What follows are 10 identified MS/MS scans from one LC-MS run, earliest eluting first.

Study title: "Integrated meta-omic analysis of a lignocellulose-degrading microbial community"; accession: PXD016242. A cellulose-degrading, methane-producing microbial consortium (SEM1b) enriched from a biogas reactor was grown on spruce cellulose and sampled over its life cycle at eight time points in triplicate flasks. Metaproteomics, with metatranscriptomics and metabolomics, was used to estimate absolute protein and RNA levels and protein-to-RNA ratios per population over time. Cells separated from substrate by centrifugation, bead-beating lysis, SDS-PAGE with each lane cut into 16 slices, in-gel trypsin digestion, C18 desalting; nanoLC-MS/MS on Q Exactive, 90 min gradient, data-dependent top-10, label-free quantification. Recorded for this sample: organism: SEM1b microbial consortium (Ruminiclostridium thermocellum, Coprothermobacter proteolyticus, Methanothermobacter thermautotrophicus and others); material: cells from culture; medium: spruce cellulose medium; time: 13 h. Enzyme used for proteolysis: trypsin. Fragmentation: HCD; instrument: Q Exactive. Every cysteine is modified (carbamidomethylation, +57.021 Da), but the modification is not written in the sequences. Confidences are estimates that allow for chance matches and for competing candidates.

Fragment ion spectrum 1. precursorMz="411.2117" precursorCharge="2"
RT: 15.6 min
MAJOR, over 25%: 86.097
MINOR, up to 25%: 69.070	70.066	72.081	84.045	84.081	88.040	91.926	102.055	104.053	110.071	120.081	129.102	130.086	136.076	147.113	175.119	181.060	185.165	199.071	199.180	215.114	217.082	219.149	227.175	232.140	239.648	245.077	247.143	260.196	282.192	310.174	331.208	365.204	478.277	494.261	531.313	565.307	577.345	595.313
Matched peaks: {"immonium V": 72.081, "immonium E-H2O": 84.045, "a1": 88.040, "immonium E": 102.055, "immonium F": 120.081, "y1": 175.119, "y2-NH3": 215.114, "a2": 217.082, "y2": 232.140, "b2": 245.077, "y3": 331.208, "y4": 478.277, "y5": 577.345}
Interpretation: DEVFVGR
ID confidence: almost certain

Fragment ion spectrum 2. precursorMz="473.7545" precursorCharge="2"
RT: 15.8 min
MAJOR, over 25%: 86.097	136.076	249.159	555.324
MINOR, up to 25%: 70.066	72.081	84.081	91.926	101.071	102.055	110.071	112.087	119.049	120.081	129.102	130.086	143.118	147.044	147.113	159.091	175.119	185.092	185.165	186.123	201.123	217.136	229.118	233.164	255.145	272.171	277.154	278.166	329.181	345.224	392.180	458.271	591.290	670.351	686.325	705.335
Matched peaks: {"immonium P": 70.066, "immonium V": 72.081, "immonium L/I": 86.097, "immonium R-NH3": 112.087, "immonium Y": 136.076, "y1": 175.119, "internal PS": 185.092, "internal LD-CO": 201.123, "internal LD": 229.118, "a2": 249.159, "y2-NH3": 255.145, "y2": 272.171, "b2": 277.154, "y5²⁺": 278.166, "b3": 392.180, "y4": 458.271, "y5": 555.324, "y6": 670.351}
Interpretation: YLDPSVPR
ID confidence: almost certain

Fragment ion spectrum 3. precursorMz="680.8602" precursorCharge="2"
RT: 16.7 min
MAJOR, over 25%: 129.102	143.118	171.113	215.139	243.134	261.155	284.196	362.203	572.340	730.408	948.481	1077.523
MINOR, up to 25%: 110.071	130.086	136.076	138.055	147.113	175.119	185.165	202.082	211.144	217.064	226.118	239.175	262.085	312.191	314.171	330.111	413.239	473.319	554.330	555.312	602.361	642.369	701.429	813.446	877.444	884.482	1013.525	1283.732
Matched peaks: {"y1-H2O": 129.102, "y1-NH3": 130.086, "a2": 143.118, "y1": 147.113, "b2": 171.113, "internal PL": 211.144, "internal LT": 215.139, "internal IE": 243.134, "y2": 261.155, "b3": 284.196, "internal TPL": 312.191, "internal IEA": 314.171, "y3": 362.203, "b4": 413.239, "y5-H2O": 554.330, "y5-NH3": 555.312, "y5": 572.340, "y7": 730.408, "y8-CH4SO": 813.446, "y8": 877.444, "y9-CH4SO": 884.482, "y9": 948.481, "y10-CH4SO": 1013.525, "y10": 1077.523}
Interpretation: AVIEAM[Oxidation]GTPLTNK
ID confidence: almost certain

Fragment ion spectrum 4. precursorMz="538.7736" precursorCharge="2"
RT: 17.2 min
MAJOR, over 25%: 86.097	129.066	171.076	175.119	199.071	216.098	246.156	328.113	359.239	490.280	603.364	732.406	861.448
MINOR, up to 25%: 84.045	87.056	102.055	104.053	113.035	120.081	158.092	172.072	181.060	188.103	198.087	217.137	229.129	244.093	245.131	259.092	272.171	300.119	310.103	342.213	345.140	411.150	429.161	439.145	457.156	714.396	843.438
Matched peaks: {"immonium E-H2O": 84.045, "immonium L/I": 86.097, "immonium N": 87.056, "immonium E": 102.055, "immonium M": 104.053, "y1-NH3": 158.092, "y1": 175.119, "a2": 188.103, "b2-H2O": 198.087, "b2-NH3": 199.071, "b2": 216.098, "internal LM-CO": 217.137, "y2-NH3": 229.129, "internal NE": 244.093, "internal LM": 245.131, "y2": 246.156, "internal EE": 259.092, "b3-NH3": 328.113, "y3-NH3": 342.213, "b3": 345.140, "y3": 359.239, "b4-NH3": 457.156, "y4": 490.280, "y5": 603.364, "y6-H2O": 714.396, "y6": 732.406, "y7-H2O": 843.438, "y7": 861.448}
Interpretation: TNEELMIAR
ID confidence: almost certain

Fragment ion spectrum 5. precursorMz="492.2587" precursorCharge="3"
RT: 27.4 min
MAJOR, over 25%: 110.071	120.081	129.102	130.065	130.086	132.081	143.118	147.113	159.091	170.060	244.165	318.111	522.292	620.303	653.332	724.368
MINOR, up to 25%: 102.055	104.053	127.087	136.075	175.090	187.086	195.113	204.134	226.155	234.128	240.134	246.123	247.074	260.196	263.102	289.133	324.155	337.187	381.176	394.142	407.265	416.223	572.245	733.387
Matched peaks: {"a1": 102.055, "immonium M": 104.053, "immonium F": 120.081, "y1-H2O": 129.102, "y1-NH3": 130.086, "y1": 147.113, "y3²⁺": 204.134, "b2-H2O": 240.134, "y2": 260.196, "internal AMD": 318.111, "internal PPE": 324.155, "b3-H2O": 337.187, "internal PPEG": 381.176, "internal MDF": 394.142, "y3": 407.265, "y4": 522.292, "b6-H2O": 620.303, "y5": 653.332, "y6": 724.368, "b7-H2O": 733.387}
Interpretation: EKPPEGLAMDFIK
ID confidence: almost certain

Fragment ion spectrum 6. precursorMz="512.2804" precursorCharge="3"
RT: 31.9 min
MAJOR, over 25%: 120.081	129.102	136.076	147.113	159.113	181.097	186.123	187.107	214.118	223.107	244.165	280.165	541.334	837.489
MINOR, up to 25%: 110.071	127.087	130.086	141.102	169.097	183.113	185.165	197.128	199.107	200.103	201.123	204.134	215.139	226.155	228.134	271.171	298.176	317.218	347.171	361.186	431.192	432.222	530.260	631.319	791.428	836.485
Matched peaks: {"immonium F": 120.081, "y1-H2O": 129.102, "y1-NH3": 130.086, "immonium Y": 136.076, "y1": 147.113, "internal PT-H2O": 181.097, "internal IS-H2O": 183.113, "a2": 186.123, "internal VP": 197.128, "internal PT": 199.107, "internal AQ": 200.103, "internal IS": 201.123, "b2": 214.118, "y2-H2O": 226.155, "y2": 244.165, "y5²⁺": 271.171, "internal PTV-H2O": 280.165, "internal PTV": 298.176, "internal FAQ": 347.171, "b3": 361.186, "b4": 432.222, "y5": 541.334, "b6": 631.319, "y7": 791.428}
Interpretation: NVFAQAISYPTVPK
ID confidence: almost certain

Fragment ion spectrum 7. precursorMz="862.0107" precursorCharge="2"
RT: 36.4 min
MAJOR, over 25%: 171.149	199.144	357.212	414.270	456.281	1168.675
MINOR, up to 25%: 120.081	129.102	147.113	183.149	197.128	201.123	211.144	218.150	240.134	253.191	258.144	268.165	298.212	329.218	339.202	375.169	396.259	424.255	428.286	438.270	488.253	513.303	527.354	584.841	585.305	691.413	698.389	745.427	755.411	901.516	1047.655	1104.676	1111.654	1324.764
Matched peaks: {"y1-H2O": 129.102, "y1": 147.113, "a2": 171.149, "internal PI-CO": 183.149, "internal PV": 197.128, "b2": 199.144, "y2-NH3": 201.123, "internal PI": 211.144, "y2": 218.150, "internal VTG-H2O": 240.134, "internal VTG": 258.144, "internal GPI": 268.165, "b3": 298.212, "internal VVTG": 357.212, "internal GVM[Oxidation]A": 375.169, "y4-H2O": 396.259, "y4": 414.270, "a5": 428.286, "b5-H2O": 438.270, "b5": 456.281, "y5": 527.354, "y12²⁺": 584.841, "internal PIGVM[Oxidation]A": 585.305, "b8-H2O": 691.413, "y7": 745.427, "y9": 901.516, "y11-CH4SO": 1047.655, "y12-CH4SO": 1104.676, "y11": 1111.654, "y12": 1168.675, "y14": 1324.764}
Interpretation: VVVTGVGPIGVM[Oxidation]AIPVAK
ID confidence: almost certain

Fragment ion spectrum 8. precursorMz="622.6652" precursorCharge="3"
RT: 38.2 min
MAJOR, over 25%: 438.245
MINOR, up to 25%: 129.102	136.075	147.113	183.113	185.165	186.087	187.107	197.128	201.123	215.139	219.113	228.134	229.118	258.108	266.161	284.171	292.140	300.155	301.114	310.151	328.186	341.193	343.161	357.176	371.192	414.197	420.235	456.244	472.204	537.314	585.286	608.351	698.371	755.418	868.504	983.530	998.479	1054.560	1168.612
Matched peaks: {"y1-H2O": 129.102, "y1": 147.113, "internal NA": 186.087, "internal VP": 197.128, "a2": 201.123, "internal FA": 219.113, "internal VQ": 228.134, "b2": 229.118, "internal QE": 258.108, "y2-H2O": 266.161, "y2": 284.171, "internal PGH": 292.140, "internal ADL": 300.155, "internal NAD": 301.114, "b3": 328.186, "y3": 341.193, "internal DVQ": 343.161, "internal VQE": 357.176, "internal QEI": 371.192, "internal INAD": 414.197, "y4-H2O": 420.235, "y4": 438.245, "b4": 456.244, "internal DVQE": 472.204, "y5": 537.314, "b5": 585.286, "y6": 608.351, "b6": 698.371, "y7": 755.418, "y8": 868.504, "y9": 983.530, "b9": 998.479, "y10": 1054.560, "y11": 1168.612}
Interpretation: LDVQEINADLFAVPGHK
ID confidence: almost certain

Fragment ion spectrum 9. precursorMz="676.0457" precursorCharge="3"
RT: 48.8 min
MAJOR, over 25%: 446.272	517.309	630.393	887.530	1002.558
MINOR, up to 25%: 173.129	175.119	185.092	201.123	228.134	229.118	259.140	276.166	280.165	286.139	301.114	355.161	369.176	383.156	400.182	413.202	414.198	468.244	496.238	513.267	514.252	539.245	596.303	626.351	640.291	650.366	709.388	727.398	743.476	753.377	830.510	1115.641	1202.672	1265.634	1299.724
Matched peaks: {"internal SL-CO": 173.129, "y1": 175.119, "internal PS": 185.092, "internal SL": 201.123, "b2": 228.134, "internal EV": 229.118, "y2-NH3": 259.140, "y2": 276.166, "internal GEV": 286.139, "internal NGE": 301.114, "internal NGEV": 400.182, "internal PSLD": 413.202, "b4": 414.198, "y4": 446.272, "b5-NH3": 496.238, "b5": 513.267, "y5": 517.309, "b6": 626.351, "y6": 630.393, "y13²⁺": 650.366, "b7-H2O": 709.388, "b7": 727.398, "y7": 743.476, "y8": 830.510, "y9": 887.530, "y10": 1002.558, "y11": 1115.641, "y12": 1202.672, "b13-H2O": 1265.634, "y13": 1299.724}
Interpretation: INGEVITPSLDGSILAGITR
ID confidence: almost certain

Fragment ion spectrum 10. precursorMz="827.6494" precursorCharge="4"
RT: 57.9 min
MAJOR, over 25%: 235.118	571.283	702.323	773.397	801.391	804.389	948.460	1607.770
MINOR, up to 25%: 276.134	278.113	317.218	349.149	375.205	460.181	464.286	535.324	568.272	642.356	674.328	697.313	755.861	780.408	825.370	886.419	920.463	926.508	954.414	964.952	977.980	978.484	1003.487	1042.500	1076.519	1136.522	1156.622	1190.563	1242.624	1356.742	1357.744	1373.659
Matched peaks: {"internal PH": 235.118, "internal FQ": 276.134, "internal NY": 278.113, "y3": 317.218, "internal NYA": 349.149, "internal VFQ": 375.205, "y4": 464.286, "y5": 535.324, "b5": 571.283, "a6": 674.328, "b6": 702.323, "y13²⁺": 755.861, "a7": 773.397, "y7": 780.408, "b7": 801.391, "y14²⁺": 804.389, "a8": 920.463, "b8": 948.460, "y17²⁺": 977.980, "y17²⁺ M+1": 978.484, "y9": 1042.500, "b9": 1076.519, "b10": 1190.563, "y11": 1242.624, "y12": 1373.659, "y14": 1607.770}
Interpretation: DRDIAMVFQNYALYPHMTVFDNMAFGLK
ID confidence: almost certain